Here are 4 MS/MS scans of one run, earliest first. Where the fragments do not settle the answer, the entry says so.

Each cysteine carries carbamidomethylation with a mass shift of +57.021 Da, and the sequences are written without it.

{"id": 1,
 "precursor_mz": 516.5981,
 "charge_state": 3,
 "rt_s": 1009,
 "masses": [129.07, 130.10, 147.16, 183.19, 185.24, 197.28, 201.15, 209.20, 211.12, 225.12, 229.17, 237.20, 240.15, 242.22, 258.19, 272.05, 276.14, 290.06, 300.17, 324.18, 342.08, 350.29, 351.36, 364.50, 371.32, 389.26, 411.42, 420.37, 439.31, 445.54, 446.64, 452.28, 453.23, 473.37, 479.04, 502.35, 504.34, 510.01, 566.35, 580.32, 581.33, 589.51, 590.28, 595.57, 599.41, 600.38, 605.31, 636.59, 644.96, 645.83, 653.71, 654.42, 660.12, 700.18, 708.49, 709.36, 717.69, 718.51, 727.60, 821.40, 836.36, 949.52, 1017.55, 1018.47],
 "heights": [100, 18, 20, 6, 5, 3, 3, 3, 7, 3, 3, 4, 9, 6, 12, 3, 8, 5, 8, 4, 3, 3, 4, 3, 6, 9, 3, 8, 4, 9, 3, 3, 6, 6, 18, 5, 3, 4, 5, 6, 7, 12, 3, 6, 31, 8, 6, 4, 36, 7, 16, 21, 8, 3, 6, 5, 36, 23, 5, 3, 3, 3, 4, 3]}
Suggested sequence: QMAAIQGKN[+0.9840]ESLEK (possible, 45%) or QMAAIQ[+0.9840]GKNESLEK (unlikely, 5%) or something else (possible, 50%)
The peaks do not settle the modification site.
Observed mass: 1546.772 Da
Peak labels for the first candidate: 129.07: y1-H2O; 644.96: y12^2; 147.16: y1; 258.19: y2-H2O or b5^2; 389.26: y3; 276.14: y2; 580.32: b11^2; 371.32: y3-H2O; 453.23: y8^2; 605.31: y5

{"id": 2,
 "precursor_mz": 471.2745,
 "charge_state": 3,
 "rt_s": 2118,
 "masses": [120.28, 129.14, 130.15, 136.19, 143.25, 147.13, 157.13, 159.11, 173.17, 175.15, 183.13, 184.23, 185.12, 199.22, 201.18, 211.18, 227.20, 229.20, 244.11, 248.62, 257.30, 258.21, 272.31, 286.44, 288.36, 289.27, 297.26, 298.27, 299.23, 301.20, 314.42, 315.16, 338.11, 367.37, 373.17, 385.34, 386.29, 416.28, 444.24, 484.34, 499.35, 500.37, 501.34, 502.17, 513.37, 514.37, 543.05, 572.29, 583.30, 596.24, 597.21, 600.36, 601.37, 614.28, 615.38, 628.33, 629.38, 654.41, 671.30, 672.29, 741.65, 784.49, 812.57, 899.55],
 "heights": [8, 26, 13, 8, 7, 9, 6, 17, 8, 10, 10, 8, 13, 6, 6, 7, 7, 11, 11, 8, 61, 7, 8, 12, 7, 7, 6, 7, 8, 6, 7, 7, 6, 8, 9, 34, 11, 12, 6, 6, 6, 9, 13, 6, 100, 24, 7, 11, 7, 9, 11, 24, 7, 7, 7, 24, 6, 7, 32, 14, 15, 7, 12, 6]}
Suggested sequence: KGEWVALN[+0.9840]PLRK (confident, 99%)
Calculated monoisotopic mass: 1410.7983 Da | Mass error: +2.4 ppm | Matched intensity: 53% | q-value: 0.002 | Observed mass: 1410.802 Da
Peak labels: 513.37: y4; 257.30: y4^2; 671.30: b6; 129.14: y1-H2O; 628.33: y5; 600.36: b5; 514.37: y4 13C; 159.11: immonium W; 672.29: b6 13C; 501.34: b4; 812.57: y7; 416.28: y3; 572.29: a5; 147.13: y1; 601.37: b5 13C; 784.49: b7; 583.30: b5-NH3; 315.16: b3; 297.26: b3-H2O; 629.38: y5 13C; 899.55: b8; 484.34: b4-NH3

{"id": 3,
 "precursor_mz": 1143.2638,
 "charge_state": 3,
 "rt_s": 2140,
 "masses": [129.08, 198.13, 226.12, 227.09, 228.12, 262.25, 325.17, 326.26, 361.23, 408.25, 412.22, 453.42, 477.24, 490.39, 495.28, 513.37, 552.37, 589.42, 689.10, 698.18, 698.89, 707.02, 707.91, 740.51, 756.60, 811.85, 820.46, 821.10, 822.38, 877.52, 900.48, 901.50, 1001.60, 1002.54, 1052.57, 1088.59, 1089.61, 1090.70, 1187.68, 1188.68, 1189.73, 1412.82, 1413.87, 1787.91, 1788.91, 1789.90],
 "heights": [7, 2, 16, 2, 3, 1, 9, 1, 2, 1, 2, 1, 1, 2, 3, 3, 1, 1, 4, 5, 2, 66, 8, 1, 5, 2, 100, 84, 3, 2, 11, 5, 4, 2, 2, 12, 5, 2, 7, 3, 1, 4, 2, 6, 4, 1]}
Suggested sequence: unknown
Observed mass: 3426.770 Da

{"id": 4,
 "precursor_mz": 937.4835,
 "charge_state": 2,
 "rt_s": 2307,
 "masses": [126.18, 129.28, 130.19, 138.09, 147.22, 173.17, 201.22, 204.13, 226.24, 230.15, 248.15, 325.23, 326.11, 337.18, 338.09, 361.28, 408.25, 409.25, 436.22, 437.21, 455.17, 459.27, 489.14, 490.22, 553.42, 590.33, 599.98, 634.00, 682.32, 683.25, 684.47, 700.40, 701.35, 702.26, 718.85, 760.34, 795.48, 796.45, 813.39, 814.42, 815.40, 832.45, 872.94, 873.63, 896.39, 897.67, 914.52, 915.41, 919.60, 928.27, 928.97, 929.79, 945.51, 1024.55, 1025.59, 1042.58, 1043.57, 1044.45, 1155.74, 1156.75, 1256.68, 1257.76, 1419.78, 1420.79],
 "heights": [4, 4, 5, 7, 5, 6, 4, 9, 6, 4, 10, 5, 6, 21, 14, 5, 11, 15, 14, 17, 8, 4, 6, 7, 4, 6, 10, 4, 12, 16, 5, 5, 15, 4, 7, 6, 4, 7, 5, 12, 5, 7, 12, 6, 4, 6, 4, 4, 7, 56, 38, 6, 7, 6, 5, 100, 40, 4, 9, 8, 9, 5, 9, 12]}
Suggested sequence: EPQ[+0.9840]VYTLPPSRDELTK (possible, 55%) or something else (possible, 45%)
Observed mass: 1872.952 Da
Peak labels: 1042.58: y9; 928.27: prec-H2O^2; 1043.57: y9 13C; 437.21: b4-H2O; 701.35: b6-H2O; 814.42: b7-H2O; 872.94: y15^2; 248.15: y2; 1256.68: y11; 1155.74: y10; 1419.78: y12; 455.17: b4; 1156.75: y10 13C; 490.22: y4; 945.51: y8; 832.45: b7; 590.33: a5; 1024.55: y9-H2O; 1257.76: y11 13C; 361.28: y3; 147.22: y1; 230.15: y2-H2O

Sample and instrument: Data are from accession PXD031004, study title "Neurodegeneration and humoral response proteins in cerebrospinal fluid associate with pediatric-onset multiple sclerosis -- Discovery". The sample under study is from Homo sapiens. Experimental condition: material: cerebrospinal fluid; time: first demyelinating attack. The protease here was trypsin. Instrument: Orbitrap Fusion. Fragment m/z values are accurate only to about 0.5.